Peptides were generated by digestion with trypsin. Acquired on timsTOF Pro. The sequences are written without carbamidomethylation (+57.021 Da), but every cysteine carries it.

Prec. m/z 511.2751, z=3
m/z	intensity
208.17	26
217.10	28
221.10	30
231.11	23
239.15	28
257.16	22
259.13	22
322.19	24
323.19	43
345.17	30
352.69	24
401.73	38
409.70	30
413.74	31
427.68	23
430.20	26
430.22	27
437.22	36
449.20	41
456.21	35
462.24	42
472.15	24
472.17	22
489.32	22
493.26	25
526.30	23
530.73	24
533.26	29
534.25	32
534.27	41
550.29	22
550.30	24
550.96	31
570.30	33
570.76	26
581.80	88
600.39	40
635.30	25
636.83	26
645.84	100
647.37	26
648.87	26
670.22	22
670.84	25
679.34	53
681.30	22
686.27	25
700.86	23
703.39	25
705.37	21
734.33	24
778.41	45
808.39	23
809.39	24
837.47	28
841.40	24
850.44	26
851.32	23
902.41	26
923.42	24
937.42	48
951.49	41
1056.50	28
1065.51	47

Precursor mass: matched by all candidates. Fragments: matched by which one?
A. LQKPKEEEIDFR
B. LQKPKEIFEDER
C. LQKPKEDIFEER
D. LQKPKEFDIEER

Final answer: A, LQKPKEEEIDFR.

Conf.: 99%
Fragment assignments: y2 322.19 | y3 437.22 | y4 550.30 | y5 679.34 | y6 808.39 | y7 937.42 | y8 1065.51 | y8^2+ 533.26 | y9^2+ 581.80 | y10^2+ 645.84 | y10-H2O^2+ 636.83 | y11-H2O^2+ 700.86 | b11-NH3^2+ 670.84